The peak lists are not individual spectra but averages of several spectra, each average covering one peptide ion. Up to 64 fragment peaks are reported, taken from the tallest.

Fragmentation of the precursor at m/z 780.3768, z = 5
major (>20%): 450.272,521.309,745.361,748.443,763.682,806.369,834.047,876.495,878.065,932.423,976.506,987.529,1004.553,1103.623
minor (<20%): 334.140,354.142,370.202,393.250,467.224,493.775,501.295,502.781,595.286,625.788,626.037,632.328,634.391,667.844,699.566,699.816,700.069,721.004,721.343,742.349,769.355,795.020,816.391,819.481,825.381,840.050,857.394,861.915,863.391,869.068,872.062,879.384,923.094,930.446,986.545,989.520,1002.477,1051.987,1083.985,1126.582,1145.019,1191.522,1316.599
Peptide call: LHHIM[+15.9949]LDIHHAC[+57.0215]VEHGGEGEQTNYVQGANIAGFVK, high, 99%
Modifications: oxidation on M5 and carbamidomethylation on C12
From protein: NADP-specific glutamate dehydrogenase (gdhA, P00370)
Residues: 402-436
Peaks accounted for: 370.202 -> b3-H2O, 393.250 -> y3, 450.272 -> y4, 501.295 -> b4, 502.781 -> y10²⁺, 521.309 -> y5, 632.328 -> b10²⁺, 634.391 -> y6, 667.844 -> b11²⁺, 748.443 -> y7, 763.682 -> b20³⁺, 806.369 -> b21³⁺, 819.481 -> y8, 840.050 -> b22³⁺, 861.915 -> b14²⁺, 876.495 -> y9, 878.065 -> b23³⁺, 930.446 -> b15²⁺, 932.423 -> b24³⁺, 987.529 -> y10-NH3, 989.520 -> b8, 1004.553 -> y10, 1051.987 -> b18²⁺, 1103.623 -> y11, 1126.582 -> b9, 1145.019 -> b20²⁺, 1316.599 -> b23²⁺

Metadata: Derived from Escherichia coli. The technique used to fragment the peptides was HCD.